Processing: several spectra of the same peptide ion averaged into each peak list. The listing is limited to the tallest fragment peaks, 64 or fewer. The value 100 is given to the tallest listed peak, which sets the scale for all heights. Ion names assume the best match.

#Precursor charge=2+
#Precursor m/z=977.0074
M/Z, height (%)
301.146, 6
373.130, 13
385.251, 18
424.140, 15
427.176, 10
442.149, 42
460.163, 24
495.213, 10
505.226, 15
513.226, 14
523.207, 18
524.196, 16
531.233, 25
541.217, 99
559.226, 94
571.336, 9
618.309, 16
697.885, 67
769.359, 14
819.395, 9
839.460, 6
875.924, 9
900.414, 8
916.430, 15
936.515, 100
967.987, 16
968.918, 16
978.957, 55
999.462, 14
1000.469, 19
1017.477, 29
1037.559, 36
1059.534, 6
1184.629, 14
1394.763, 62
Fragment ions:
y3 +PLR 385.251
y7 839.460
y8 +P 936.515
y9 +T 1037.559
y10 +F 1184.629
y12 +PL 1394.763
y12(2+) 697.885
b3 +EEN 373.130
b4 +S 460.163
b5 +V 559.226
b7 +PL 769.359
b8 +F 916.430
b9 +T 1017.477
b4-H2O 442.149
b5-H2O 541.217
b9-H2O 999.462
a5 531.233
p-H2O(2+) 967.987
int. NSV 301.146
Best candidate: EENSVPLFTPPQTQPLR (99%)
Modified residues: none | Formula: C87H137N23O28 | Cleavages seen: 8 of 16

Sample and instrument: Species sampled: Zea mays. The method of fragmentation was CID.